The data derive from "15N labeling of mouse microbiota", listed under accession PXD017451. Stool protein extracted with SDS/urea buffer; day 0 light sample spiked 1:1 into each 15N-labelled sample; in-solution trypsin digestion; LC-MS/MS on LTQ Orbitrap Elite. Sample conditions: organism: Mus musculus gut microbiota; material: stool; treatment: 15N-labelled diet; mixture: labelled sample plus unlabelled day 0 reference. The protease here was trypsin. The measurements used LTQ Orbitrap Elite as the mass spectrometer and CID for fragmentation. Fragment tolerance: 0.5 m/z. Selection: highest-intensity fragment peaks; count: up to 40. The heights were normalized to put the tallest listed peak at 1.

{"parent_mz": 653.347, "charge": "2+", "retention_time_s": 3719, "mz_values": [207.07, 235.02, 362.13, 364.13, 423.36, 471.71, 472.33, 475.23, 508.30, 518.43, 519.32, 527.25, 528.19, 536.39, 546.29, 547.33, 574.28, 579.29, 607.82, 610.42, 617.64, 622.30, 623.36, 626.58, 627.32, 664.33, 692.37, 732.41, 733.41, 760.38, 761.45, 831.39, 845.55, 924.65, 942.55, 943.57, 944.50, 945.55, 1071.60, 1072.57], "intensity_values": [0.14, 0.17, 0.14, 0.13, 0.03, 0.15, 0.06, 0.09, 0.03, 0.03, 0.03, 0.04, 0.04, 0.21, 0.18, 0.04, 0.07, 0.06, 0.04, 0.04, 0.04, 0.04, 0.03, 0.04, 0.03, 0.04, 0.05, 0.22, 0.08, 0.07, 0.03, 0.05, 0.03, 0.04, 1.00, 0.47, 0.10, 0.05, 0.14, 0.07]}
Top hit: AYEPLWAIGTGK, 50%; else AYEPIWAIGTGK, 50%
Leucine and isoleucine cannot be told apart here.
Peak identities for the first candidate: 207.07 is a2, 235.02 is b2, 362.13 is y4, 364.13 is b3, 423.36 is y8(2+), 471.71 is y9(2+), 475.23 is y5, 536.39 is y10(2+), 546.29 is y6 or a5, 574.28 is b5, 732.41 is y7, 733.41 is y7 isotope, 760.38 is b6, 761.45 is b6 isotope, 831.39 is b7, 845.55 is y8, 924.65 is y9-H2O, 942.55 is y9, 943.57 is y9 isotope, 944.50 is b8, 945.55 is b8 isotope, 1071.60 is y10, 1072.57 is y10 isotope